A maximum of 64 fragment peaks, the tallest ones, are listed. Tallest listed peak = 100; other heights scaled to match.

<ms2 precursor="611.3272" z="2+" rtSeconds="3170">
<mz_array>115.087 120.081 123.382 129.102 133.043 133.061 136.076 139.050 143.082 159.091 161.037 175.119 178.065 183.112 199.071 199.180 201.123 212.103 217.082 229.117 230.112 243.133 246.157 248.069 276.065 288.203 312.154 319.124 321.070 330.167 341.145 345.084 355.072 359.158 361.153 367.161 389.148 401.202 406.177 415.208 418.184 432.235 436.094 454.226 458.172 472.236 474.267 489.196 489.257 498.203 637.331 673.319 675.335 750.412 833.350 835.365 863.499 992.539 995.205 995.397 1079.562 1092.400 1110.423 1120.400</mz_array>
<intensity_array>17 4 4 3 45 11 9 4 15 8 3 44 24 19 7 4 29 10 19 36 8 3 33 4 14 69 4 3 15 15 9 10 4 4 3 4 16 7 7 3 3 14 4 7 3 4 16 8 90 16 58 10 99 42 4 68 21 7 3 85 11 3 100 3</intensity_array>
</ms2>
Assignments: {"175.119": "y1", "288.203": "y2", "474.267": "y4", "637.331": "y5", "750.412": "y6", "863.499": "y7", "992.539": "y8", "1079.562": "y9", "143.082": "b2", "230.112": "b3", "359.158": "b4", "472.236": "b5", "212.103": "b3-H2O", "341.145": "b4-H2O", "454.226": "b5-H2O", "115.087": "a2", "312.154": "internal-SEL-H2O", "330.167": "internal-SEL", "401.202": "internal-ASEL", "136.076": "immonium Y"}
Best hit: AASELLYADLR, 0.99
Modifications: none | Precursor error: -0.2 ppm | Intensity explained: 31% | Backbone bonds with an ion: 8 of 10 | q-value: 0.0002 | Protein match: Laminin subunit alpha 5 (LAMA5, A0ABI7WF80) | Organism: Felis catus
Probable co-eluting peptide: IDC(cam)C(cam)WGWAR, charge 2, m/z 612.26; its peaks: b2 229.117, y2 246.157, b3 389.148, y3 432.235, y4 489.257, y5 675.335, y6 835.365, y7 995.397, y8 1110.423

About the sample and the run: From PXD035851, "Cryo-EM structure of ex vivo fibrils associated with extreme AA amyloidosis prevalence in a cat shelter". Sample source (organism): Felis catus. Recorded for this sample: strain: domestic short hair; material: kidney; health: AA amyloidosis with renal failure; setting: animal shelter. Digestion enzyme: trypsin. The mass spectrometer used was Q Exactive, with HCD as the fragmentation method.